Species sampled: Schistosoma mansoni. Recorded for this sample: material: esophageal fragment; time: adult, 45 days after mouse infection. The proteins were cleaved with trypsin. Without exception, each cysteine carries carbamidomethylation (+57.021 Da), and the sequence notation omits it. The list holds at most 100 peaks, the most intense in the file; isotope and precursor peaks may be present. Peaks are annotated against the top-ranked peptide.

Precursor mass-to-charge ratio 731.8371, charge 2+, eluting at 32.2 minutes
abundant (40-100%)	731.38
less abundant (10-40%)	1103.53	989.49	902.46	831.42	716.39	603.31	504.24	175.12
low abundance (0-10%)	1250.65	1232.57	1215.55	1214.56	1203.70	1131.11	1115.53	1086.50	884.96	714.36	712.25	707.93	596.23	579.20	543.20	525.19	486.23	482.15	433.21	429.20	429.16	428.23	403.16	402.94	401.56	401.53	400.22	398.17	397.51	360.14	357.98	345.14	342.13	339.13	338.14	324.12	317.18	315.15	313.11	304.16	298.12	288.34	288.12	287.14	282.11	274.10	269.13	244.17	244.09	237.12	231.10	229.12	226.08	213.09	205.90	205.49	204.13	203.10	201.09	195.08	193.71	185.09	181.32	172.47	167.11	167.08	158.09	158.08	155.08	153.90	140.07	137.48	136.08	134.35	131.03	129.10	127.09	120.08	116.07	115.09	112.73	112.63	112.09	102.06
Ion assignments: y1 (175.12), y2 (304.16), y3 (433.21), y4 (504.24), y5 (603.31), y6 (716.39), y7 (831.42), y8 (902.46), y9 (989.49), y10 (1103.53), y11 (1232.57), b2 (231.10), b3 (360.14), y1-NH3 (158.09), y2-NH3 (287.14), y4-H2O (486.23), y10-NH3 (1086.50), y11-H2O (1214.56), y11-NH3 (1215.55), b2-H2O (213.09), b3-H2O (342.13), b5-H2O (543.20), a1 (102.06), a2 (203.10), int AE (201.09), int EN-H2O (226.08), int DL (229.12), int EN (244.09), int SAD (274.10), int TEN (345.14), int VAEE (429.20), imm. R-NH3 (112.09)
Sequence: ETENSADLVAEER
Match probability: 0.99
PTMs: none | Formula: C58H95N17O27 | Theoretical neutral mass: 1461.6583 Da | Mass error: +0.9 ppm | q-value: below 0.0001 | From protein: U5 small nuclear ribonucleoprotein 200 kDa helicase (A0A3Q0KK47) | Residues: 370-382 | Residues whose order the peaks leave open: E1-T2